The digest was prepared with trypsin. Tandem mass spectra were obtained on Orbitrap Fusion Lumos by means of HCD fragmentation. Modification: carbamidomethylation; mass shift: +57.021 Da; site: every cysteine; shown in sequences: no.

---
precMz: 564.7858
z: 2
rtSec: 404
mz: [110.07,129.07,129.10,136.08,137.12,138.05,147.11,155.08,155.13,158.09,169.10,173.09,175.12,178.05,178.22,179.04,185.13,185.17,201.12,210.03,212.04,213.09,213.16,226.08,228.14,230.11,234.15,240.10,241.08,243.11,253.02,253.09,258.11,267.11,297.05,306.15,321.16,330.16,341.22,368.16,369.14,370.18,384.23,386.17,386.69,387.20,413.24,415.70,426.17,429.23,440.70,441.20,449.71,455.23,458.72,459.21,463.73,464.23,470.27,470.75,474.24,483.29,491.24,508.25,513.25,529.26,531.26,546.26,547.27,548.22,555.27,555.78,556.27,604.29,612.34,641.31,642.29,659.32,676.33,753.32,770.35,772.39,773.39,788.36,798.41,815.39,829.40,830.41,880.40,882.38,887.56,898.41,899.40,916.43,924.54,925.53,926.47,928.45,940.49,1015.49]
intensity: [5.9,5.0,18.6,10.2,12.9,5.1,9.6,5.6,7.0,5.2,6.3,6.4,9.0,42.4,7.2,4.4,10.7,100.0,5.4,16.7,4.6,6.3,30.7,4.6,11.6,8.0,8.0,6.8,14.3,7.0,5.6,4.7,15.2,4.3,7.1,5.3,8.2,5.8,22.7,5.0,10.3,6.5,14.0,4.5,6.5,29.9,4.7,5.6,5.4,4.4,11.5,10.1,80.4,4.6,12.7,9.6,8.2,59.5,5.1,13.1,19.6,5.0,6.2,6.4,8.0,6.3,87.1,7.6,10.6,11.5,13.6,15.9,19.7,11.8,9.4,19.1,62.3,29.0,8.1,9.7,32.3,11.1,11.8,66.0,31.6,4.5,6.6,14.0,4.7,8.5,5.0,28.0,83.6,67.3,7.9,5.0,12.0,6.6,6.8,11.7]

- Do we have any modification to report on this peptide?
  Yes, modified as follows: oxidation on H8.

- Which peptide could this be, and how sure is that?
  {"LVQEQGSH[+15.9949]SK": "highly likely"}

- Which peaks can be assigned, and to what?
  110.07: Imm-H
129.10: y1-H2O
147.11: y1
185.17: a2
213.16: b2
228.14: internal-VQ
230.11: internal-QE-CO
234.15: y2
240.10: internal-QE-H2O
258.11: internal-QE
321.16: y6-H2O²⁺
330.16: y6²⁺
341.22: b3
370.18: y3-NH3
386.17: y7-NH3²⁺
387.20: y3
449.71: y8-H2O²⁺
458.72: y8²⁺
470.27: b4
474.24: y4
508.25: y9²⁺
513.25: y5-H2O
531.26: y5
555.78: p-H2O²⁺
556.27: p-NH3²⁺
641.31: y6-H2O
642.29: y6-NH3
659.32: y6
770.35: y7-H2O
788.36: y7
898.41: y8-H2O
899.40: y8-NH3
916.43: y8
1015.49: y9

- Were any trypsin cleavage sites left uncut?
  It has none.

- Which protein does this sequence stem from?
  Myosin-10 (MYH10, P35580), residues 553 to 562.

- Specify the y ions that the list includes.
  y1, y2, y3, y4, y5, y6, y7, y8 and y9.